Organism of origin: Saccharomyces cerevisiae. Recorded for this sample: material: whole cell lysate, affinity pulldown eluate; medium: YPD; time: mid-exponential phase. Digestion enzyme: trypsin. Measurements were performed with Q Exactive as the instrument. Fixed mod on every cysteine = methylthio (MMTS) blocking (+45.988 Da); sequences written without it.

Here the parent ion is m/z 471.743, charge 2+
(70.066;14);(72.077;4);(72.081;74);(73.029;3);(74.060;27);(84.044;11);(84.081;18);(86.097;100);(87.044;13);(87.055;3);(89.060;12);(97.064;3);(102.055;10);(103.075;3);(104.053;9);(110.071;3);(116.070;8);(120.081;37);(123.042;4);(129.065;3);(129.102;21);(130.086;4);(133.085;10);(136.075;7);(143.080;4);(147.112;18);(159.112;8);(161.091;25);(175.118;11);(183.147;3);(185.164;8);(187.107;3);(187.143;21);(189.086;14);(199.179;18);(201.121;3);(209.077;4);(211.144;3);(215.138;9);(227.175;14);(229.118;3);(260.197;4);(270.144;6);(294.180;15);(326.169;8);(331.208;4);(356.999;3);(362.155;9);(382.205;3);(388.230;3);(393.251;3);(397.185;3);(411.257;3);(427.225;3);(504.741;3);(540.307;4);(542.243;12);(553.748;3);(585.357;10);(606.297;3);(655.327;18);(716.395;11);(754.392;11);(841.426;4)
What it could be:
1. TSVLCVFK (99%)
Molecular formula: C42H71N9O11S2
Explained intensity: 59%
Bonds covered: 7 of 7
Organism: Saccharomyces cerevisiae
Residues the ladder does not order: none
Peak annotations: 147.11 = y1; 294.18 = y2; 393.25 = y3; 542.24 = y4; 655.33 = y5; 754.39 = y6; 841.43 = y7; 189.09 = b2; 129.10 = y1-18; 130.09 = y1-17; 270.14 = b3-18; 74.06 = a1; 161.09 = a2; 159.11 = int. SV-28; 187.11 = int. SV; 362.16 = int. VLC; 72.08 = imm(V); 84.08 = imm(K-17); 86.10 = imm(L/I); 120.08 = imm(F)